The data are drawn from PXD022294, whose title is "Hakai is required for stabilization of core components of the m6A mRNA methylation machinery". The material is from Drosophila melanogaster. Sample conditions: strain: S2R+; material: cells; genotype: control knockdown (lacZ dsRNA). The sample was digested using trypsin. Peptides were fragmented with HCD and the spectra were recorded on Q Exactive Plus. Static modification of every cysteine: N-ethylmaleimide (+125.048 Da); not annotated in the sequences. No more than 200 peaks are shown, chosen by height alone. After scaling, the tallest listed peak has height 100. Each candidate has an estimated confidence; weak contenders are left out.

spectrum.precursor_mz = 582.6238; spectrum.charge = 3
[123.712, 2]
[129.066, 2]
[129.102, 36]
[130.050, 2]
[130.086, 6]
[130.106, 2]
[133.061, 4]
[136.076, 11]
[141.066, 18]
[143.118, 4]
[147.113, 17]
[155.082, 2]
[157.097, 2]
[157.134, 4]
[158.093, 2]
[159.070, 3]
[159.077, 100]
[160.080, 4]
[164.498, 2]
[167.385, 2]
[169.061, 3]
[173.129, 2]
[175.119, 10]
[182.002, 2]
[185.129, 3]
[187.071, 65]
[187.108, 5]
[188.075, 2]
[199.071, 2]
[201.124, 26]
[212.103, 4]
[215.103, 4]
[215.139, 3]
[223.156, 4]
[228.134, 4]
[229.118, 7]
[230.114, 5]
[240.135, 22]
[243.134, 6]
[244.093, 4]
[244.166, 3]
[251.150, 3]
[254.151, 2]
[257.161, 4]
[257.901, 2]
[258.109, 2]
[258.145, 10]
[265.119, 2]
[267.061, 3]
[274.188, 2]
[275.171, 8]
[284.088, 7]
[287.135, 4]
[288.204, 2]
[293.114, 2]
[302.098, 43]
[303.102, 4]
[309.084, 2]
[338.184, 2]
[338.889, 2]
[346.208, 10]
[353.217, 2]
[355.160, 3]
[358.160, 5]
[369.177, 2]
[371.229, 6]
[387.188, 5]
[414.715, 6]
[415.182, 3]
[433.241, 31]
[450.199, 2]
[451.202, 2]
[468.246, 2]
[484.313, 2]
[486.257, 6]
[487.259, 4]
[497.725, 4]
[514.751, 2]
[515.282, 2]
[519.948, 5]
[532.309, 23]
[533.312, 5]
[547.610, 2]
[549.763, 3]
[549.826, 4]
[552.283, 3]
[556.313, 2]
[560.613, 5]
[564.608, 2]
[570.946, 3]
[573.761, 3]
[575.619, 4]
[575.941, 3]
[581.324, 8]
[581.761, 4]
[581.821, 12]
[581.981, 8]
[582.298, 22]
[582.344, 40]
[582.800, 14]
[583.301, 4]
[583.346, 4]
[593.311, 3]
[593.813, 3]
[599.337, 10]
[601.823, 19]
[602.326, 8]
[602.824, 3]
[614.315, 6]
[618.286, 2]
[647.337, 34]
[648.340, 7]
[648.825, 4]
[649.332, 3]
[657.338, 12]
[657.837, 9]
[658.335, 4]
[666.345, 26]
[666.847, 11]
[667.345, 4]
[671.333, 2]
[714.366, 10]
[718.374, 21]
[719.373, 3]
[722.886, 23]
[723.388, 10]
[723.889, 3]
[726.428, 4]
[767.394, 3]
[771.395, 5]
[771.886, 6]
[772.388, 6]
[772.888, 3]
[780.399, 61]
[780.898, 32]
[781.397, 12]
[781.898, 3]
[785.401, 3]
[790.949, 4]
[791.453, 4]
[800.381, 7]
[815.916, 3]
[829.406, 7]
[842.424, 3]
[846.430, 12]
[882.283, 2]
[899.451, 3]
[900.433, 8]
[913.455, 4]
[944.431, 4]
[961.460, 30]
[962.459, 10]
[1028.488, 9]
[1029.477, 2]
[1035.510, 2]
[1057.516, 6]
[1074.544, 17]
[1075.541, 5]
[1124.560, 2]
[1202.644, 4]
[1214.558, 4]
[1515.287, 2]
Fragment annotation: 129.102 y1-H2O, 130.086 y1-NH3, 130.106 y1-H2O isotope, 147.113 y1, 159.077 a2, 160.080 a2 isotope, 169.061 b2-H2O, 187.071 b2, 187.108 internal VS, 188.075 b2 isotope, 201.124 internal DI-CO, 215.103 internal DV, 215.139 internal IE-CO, 229.118 internal DI, 243.134 internal IE, 244.093 internal DQ, 257.161 y2-H2O, 258.145 y2-NH3, 275.171 y2, 284.088 b3-H2O, 287.135 internal SAQ, 302.098 b3, 303.102 b3 isotope, 346.208 y3, 353.217 internal IEK-H2O, 358.160 internal DIE, 371.229 internal IEK, 387.188 a4, 414.715 y8-H2O++, 415.182 b4, 433.241 y4, 484.313 internal IEKI, 486.257 internal DIEK, 487.259 internal DIEK isotope, 514.751 b9++, 515.282 y5-NH3, 532.309 y5, 533.312 y5 isotope, 593.311 y11-NH3++, 593.813 y11-NH3++ isotope, 601.823 y11++, 602.326 y11++ isotope, 602.824 y11++ 2nd isotope, 647.337 y6, 648.340 y6 isotope, 657.338 y12-H2O++, 657.837 y12-H2O++ isotope, 658.335 y12-H2O++ 2nd isotope, 666.345 y12++, 666.847 y12++ isotope, 667.345 y12++ 2nd isotope, 714.366 y13-NH3++, 718.374 y7, 719.373 y7 isotope, 722.886 y13++, 723.388 y13++ isotope, 723.889 y13++ 2nd isotope, 767.394 b7-H2O, 771.395 y14-H2O++, 771.886 y14-NH3++, 772.388 y14-NH3++ isotope, 772.888 y14-NH3++ 2nd isotope, 780.399 y14++, 780.898 y14++ isotope, 781.397 y14++ 2nd isotope, 781.898 y14++ 3rd isotope, 785.401 b7, 800.381 b15++, 815.916 y15++, 829.406 y8-NH3, 846.430 y8, 900.433 b8, 944.431 y9-NH3, 961.460 y9, 962.459 y9 isotope, 1028.488 b9, 1057.516 y10-NH3, 1074.544 y10, 1075.541 y10 isotope, 1202.644 y11, 1214.558 b11
Candidate: DADIEKIDQADVSAQK
Match confidence: 0.99
Mods: none
Explained intensity: 72%
Bonds covered: 15 of 15
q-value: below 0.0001
Source protein: SD04942p (ca, Q8T9D9)
Residues: 435-450
Order not shown by the fragments: none